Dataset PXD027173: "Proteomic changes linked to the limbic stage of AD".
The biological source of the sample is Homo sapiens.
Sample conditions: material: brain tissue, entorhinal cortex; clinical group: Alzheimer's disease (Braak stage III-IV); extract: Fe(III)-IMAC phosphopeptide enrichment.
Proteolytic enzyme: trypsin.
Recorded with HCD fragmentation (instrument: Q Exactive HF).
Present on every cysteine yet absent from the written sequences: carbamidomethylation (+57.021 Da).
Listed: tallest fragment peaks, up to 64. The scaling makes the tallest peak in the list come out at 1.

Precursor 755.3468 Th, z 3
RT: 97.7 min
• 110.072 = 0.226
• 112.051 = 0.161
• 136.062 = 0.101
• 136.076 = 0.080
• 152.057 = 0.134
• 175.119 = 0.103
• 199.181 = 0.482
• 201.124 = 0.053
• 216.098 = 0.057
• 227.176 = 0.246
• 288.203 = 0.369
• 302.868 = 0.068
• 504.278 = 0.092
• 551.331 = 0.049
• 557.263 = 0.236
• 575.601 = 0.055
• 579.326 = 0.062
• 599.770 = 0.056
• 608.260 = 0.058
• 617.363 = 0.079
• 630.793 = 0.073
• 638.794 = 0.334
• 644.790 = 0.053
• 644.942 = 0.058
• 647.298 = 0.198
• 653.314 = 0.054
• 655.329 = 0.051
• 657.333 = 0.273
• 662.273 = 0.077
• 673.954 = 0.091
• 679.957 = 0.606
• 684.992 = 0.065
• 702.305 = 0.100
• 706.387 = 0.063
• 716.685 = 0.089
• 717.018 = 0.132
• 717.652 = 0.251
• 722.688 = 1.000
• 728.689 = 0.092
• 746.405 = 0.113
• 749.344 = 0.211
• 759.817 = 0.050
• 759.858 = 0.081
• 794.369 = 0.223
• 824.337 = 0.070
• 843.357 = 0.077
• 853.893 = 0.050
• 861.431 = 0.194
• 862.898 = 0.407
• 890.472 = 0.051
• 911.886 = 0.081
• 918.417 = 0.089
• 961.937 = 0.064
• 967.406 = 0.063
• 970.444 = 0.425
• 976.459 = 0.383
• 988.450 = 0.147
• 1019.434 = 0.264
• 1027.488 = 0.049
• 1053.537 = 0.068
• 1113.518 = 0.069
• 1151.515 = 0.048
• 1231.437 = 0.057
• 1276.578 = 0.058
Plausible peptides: {"LLSQHS[Phospho]IEYHDDELSELR": "high"}
Modifications: phosphorylation on S6 | Formula: C94H147N26O37P | Mass error: +1.2 ppm | Explained intensity: 78% | Bonds covered: 14 of 17 | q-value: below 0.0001
Identified fragments: y1 at 175.119, y2 at 288.203, y4 at 504.278, y5 at 617.363, y6 at 746.405, y7 at 861.431, y8 at 976.459, y9 at 1113.518, y9²⁺ at 557.263, y10 at 1276.578, y10²⁺ at 638.794, y12²⁺ at 759.858, y13²⁺ at 843.357, y14²⁺ at 911.886, y16²⁺ at 1019.434, y16³⁺ at 679.957, y17³⁺ at 717.652, b2 at 227.176, b5 at 579.326, b8 at 988.450, b9 at 1151.515, b10²⁺ at 644.790, b11²⁺ at 702.305, b12²⁺ at 759.817, b13²⁺ at 824.337, y13-H3PO4²⁺ at 794.369, y14-H3PO4²⁺ at 862.898, y15-NH3²⁺ at 967.406, b8-H3PO4 at 890.472, b8-H2O at 970.444, b9-H3PO4 at 1053.537, b11-H3PO4²⁺ at 653.314, a2 at 199.181, a5 at 551.331, prec-H3PO4³⁺ at 722.688, prec-H2O³⁺ at 749.344, LS internal at 201.124, SQ internal at 216.098, imm(H) at 110.072, imm(Y) at 136.076